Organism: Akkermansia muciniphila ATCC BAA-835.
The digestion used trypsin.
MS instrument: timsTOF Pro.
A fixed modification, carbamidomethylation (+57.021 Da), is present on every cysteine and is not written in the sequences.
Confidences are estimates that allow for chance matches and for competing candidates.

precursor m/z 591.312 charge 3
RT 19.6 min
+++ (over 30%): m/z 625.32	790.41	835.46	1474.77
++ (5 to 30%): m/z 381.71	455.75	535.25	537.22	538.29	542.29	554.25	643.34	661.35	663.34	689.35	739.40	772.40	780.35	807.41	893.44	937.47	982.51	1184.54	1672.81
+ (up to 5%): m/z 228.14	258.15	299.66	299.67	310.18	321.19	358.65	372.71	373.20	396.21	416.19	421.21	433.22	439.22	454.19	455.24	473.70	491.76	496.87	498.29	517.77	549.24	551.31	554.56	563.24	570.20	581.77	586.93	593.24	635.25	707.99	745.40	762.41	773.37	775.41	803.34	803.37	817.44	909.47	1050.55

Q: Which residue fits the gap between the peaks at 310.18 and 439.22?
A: The step is 129.04; glutamate (E) has residue mass 129.04 and matches it.

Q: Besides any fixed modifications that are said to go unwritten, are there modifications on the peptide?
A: Modifications to report: none.

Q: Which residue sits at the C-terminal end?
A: Lysine, written K.

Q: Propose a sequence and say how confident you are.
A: VKEGQTFFPLSVEYK 0.99

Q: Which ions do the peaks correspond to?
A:
310.18	y2
439.22	y3
538.29	y4
625.32	y5
835.46	y7
982.51	y8
491.76	y8^2
542.29	b5
643.34	b6
790.41	b7
937.47	b8
517.77	b9^2
421.21	y3-18
817.44	y7-18
772.40	b7-18
773.37	b7-17
762.41	a7
258.15	int(KE)
689.35	int(PLSVEY)

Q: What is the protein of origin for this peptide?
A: Polyribonucleotide nucleotidyltransferase (pnp, B2UNA9), residues 49 to 63.